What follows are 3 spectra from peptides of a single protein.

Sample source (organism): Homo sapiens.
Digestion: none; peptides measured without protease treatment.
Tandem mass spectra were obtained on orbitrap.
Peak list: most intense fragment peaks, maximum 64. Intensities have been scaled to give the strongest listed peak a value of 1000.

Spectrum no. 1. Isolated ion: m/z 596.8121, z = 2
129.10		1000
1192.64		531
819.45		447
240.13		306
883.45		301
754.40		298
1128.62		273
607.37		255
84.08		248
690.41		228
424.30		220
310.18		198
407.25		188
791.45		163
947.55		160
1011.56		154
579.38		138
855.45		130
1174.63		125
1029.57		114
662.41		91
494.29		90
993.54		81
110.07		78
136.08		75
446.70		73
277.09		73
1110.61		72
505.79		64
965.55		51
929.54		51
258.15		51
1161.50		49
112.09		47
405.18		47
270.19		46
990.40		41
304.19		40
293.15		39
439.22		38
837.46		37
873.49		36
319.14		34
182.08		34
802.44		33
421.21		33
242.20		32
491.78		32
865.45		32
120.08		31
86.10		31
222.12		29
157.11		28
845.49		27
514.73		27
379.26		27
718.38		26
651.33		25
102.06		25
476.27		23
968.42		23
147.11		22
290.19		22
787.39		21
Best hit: RIHSLM[+15.9949]EKY, very high
Peak annotations: {"84.08": "imm K-NH3", "86.10": "imm L/I", "102.06": "imm E", "110.07": "imm H", "112.09": "imm R-NH3", "136.08": "imm Y", "182.08": "y1", "242.20": "a2", "270.19": "b2", "293.15": "y2-NH3", "304.19": "b5²⁺", "310.18": "y2", "379.26": "a3", "405.18": "internal M[+15.9949]EK", "407.25": "b3", "421.21": "y3-H2O", "439.22": "y3", "476.27": "b4-H2O", "494.29": "b4", "607.37": "b5", "690.41": "b6-CH4SO", "754.40": "b6", "819.45": "b7-CH4SO", "855.45": "a7", "883.45": "b7", "947.55": "b8-CH4SO", "993.54": "b8-H2O"}

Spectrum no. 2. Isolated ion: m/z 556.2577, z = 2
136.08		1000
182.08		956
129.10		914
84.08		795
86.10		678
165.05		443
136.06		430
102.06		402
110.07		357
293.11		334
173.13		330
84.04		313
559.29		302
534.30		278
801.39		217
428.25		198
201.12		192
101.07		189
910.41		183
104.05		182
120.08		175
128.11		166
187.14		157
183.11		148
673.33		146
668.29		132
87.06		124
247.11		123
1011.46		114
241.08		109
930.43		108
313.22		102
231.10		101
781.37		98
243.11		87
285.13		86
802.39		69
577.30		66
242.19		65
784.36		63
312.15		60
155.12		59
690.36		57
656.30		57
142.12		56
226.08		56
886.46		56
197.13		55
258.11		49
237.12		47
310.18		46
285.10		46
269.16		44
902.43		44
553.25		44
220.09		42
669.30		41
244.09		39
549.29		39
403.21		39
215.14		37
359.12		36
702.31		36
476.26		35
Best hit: KLADMNQEY, very high
Peak annotations: {"84.04": "imm E-H2O", "84.08": "imm K-NH3", "86.10": "imm L/I", "87.06": "imm N", "101.07": "imm Q", "102.06": "imm E", "104.05": "imm M", "136.08": "imm Y", "182.08": "y1", "242.19": "b2", "293.11": "y2-H2O", "313.22": "b3", "428.25": "b4", "559.29": "b5", "656.30": "b6-NH3", "673.33": "b6", "784.36": "b7-NH3", "801.39": "b7", "902.43": "a8", "930.43": "b8"}

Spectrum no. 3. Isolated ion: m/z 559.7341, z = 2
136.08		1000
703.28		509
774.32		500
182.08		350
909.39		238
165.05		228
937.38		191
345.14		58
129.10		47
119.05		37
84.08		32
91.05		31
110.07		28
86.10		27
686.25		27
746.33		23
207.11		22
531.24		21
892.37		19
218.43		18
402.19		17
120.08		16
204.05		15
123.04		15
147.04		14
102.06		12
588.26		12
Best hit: RMNEGDAYY, very high
Peak annotations: {"102.06": "imm E", "136.08": "imm Y", "182.08": "y1", "345.14": "y2", "402.19": "b3", "531.24": "b4", "588.26": "b5", "686.25": "b6-NH3", "703.28": "b6", "746.33": "a7", "774.32": "b7", "909.39": "a8", "937.38": "b8"}

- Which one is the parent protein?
  Probable ATP-dependent RNA helicase DDX60 (DDX60, Q8IY21).